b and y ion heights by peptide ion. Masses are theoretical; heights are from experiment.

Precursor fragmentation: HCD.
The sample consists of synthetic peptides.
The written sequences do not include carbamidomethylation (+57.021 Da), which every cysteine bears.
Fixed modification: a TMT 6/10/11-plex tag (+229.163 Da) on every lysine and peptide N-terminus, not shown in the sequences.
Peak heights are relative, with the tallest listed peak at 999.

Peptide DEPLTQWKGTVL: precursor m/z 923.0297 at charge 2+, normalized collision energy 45
231.170 60 y2
345.197 999 b1
474.240 470 b2
571.292 180 b3
684.377 120 b4
728.914 10 b8++
746.497 50 y5
757.424 50 b9++
785.424 70 b5
913.483 70 b6
932.577 20 y6
1099.562 10 b7

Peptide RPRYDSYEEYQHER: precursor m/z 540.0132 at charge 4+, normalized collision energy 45
175.119 999 y1
193.639 30 b1++
304.162 380 y2
306.510 839 b5+++
320.216 80 b3++
335.521 130 b6+++
386.271 110 b1
401.748 90 b4++
432.889 90 b8+++
441.220 599 y3
459.261 759 b5++
475.904 60 b9+++
502.777 230 b6++
569.279 380 y4
584.309 140 b7++
648.830 360 b8++
713.352 210 b9++
732.342 210 y5
861.385 80 y6
990.428 30 y7

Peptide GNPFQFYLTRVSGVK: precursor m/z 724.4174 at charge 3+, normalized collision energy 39
287.192 340 b1
376.276 789 y1
401.235 999 b2
437.787 40 y6++
475.344 100 y2
488.311 70 y7++
498.287 70 b3
532.366 330 y3
544.853 40 y8++
619.398 649 y4
626.385 110 y9++
645.356 310 b4
699.919 100 y10++
718.466 370 y5
727.393 190 b10++
763.948 120 y11++
773.414 480 b5
837.482 110 y12++
848.954 60 b13++
886.009 579 y13++
898.488 110 b14++
920.483 310 b6
943.030 100 y14++
975.615 30 y7
1083.546 140 b7
1088.699 30 y8
1196.630 50 b8
1251.762 40 y9
1398.831 40 y10
1526.889 30 y11